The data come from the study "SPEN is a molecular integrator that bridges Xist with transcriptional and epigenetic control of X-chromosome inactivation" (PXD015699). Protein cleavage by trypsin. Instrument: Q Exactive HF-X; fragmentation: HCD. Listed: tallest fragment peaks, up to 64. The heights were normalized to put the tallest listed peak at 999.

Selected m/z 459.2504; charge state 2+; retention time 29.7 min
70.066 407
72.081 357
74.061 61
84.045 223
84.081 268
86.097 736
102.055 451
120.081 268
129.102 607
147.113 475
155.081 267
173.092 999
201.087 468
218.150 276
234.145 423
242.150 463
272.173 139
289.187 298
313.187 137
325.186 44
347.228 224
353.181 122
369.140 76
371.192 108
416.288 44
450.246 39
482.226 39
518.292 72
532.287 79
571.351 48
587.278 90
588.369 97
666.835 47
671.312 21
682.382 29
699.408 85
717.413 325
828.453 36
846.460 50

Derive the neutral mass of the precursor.
It is 916.486 Da, since (m/z − 1.00728) × 2 gives that value.

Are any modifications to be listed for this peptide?
No modifications to list.

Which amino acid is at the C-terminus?
Lysine (K)

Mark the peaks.
Imm-E-H2O = 84.045; Imm-K-NH3 = 84.081; Imm-L/I = 86.097; Imm-E = 102.055; y1-H2O = 129.102; y1 = 147.113; a2 = 173.092; b2 = 201.087; y2 = 234.145; internal QL = 242.150; y3 = 347.228; internal EQL-H2O = 353.181; internal EQL = 371.192; parent-H2O²⁺ = 450.246; y5-NH3 = 571.351; y5 = 588.369; y6-H2O = 699.408; y6 = 717.413; y7-H2O = 828.453; y7 = 846.460

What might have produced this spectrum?
AEEQLLSK
Probability correct: 99%